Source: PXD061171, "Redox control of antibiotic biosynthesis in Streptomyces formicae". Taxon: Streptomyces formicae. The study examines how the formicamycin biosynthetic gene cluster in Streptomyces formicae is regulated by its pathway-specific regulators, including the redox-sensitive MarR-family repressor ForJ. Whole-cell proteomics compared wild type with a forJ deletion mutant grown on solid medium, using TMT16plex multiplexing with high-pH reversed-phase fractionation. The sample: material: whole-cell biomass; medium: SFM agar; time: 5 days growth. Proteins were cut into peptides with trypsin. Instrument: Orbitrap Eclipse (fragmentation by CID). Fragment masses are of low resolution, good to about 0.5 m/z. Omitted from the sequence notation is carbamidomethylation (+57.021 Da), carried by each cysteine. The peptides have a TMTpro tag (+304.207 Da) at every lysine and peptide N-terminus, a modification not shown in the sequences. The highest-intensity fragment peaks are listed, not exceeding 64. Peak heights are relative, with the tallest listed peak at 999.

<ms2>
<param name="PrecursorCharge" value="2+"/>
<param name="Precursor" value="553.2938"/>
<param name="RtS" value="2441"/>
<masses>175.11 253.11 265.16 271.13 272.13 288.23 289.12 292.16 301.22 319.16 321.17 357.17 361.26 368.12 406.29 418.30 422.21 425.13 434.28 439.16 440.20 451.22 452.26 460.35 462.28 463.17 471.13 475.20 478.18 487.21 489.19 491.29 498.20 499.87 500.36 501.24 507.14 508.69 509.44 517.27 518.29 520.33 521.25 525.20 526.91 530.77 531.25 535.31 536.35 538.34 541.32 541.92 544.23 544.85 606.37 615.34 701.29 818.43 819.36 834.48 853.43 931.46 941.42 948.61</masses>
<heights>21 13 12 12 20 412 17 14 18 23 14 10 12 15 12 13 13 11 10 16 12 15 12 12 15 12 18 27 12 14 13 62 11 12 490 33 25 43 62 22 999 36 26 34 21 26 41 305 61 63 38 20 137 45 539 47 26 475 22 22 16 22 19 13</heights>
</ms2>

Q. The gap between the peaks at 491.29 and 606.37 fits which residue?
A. The gap amounts to 115.08; the matching residue is aspartate (D) at residue mass 115.03.

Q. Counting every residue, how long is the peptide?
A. A total of 7 residues.

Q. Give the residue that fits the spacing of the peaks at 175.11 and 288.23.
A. They sit 113.12 apart, and that matches leucine or isoleucine (L/I) (residue mass 113.08).

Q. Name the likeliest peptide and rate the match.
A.
1. ADDPDIR: probable, 95%

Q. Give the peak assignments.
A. 175.11 = y1; 288.23 = y2; 491.29 = b2; 500.36 = y4; 501.24 = y4 iso1; 544.23 = precursor-18(2+); 606.37 = b3; 615.34 = y5; 818.43 = b5; 819.36 = b5 iso1; 931.46 = b6

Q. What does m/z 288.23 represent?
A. Identity of m/z 288.23: y2 - the last 2 residues (IR), charge 1+.

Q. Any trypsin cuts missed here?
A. Zero.

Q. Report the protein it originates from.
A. histidine kinase (KY5_1134c, A0A291Q3G5), residues 103 to 109.